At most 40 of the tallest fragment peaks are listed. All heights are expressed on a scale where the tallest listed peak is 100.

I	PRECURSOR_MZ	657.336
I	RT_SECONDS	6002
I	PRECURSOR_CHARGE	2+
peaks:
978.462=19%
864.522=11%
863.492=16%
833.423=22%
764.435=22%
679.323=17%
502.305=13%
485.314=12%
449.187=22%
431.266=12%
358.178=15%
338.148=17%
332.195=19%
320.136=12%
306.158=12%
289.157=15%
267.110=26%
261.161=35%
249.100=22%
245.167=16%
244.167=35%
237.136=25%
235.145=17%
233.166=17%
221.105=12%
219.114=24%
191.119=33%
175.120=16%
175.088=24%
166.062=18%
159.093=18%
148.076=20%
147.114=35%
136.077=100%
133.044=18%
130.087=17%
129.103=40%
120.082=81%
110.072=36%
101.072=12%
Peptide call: AFYVGN[+0.9840]GLNVMK, long shot, 30%
Measured neutral mass: 1312.657 Da
Identified fragments: 120.082 immonium F; 129.103 y1-H2O; 130.087 y1-NH3; 136.077 immonium Y; 147.114 y1; 191.119 a2; 219.114 b2; 833.423 y8

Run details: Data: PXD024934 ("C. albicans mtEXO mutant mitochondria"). Taxon: Candida albicans. Sample conditions: material: isolated mitochondria; extract: FASP trypsin digest. The sample was digested using trypsin. Setup: LTQ Orbitrap Elite, HCD.